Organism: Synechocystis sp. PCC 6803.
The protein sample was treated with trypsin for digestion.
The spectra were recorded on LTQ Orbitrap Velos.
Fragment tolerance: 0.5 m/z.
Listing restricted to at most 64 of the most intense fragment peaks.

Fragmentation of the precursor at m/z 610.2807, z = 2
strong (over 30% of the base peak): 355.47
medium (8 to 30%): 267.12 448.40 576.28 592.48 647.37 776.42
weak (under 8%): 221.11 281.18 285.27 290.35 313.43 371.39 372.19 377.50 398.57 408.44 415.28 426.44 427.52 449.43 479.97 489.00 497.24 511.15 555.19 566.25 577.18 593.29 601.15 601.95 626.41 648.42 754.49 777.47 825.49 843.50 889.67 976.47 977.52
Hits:
1. ENSLEAQASDR, high
PTMs: none
Precursor error: -0.7 ppm
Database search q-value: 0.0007
Source protein: NAD(P)H-quinone oxidoreductase subunit O (ndhO, P74771)
Residues: 19-29
Organism: Synechocystis sp.
Measured neutral mass: 1218.547 Da
Annotated peaks:
448.40	y(4)+
576.28	y(5)+
647.37	y(6)+
776.42	y(7)+
976.47	y(9)+
489.00	y(9)++
843.50	b(8)+
626.41	b(6)-H2O+
825.49	b(8)-H2O+
449.43	y(4)+ iso1
577.18	y(5)+ iso1
648.42	y(6)+ iso1
777.47	y(7)+ iso1